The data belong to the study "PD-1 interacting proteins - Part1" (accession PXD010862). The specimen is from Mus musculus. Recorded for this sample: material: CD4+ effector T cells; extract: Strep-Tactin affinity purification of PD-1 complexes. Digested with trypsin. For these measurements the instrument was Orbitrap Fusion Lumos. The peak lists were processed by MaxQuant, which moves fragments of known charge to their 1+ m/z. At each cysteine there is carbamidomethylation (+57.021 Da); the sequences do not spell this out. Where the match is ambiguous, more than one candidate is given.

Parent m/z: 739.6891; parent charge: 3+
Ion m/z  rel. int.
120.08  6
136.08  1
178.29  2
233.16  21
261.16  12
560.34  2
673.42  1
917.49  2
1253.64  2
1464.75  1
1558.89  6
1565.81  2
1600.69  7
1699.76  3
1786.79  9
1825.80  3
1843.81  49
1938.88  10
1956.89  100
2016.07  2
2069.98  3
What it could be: {"FIIGSVSEDNSEDEISNLVK with a sodium ion in place of a proton (+21.982 Da) (unlocalised)": "40%", "something else": "60%"}
Measured neutral mass: 2216.045 Da
Peak identities:
y(18) 1956.89
y(17) 1843.81
a(2) 233.16
b(2) 261.16
y(18)-H2O 1938.88
y(16) 1786.79
y(14) 1600.69
imm. F 120.08
y(15) 1699.76
y(17)-H2O 1825.80
y(19) 2069.98
y(8) 917.49
y(5) 560.34
y(6) 673.42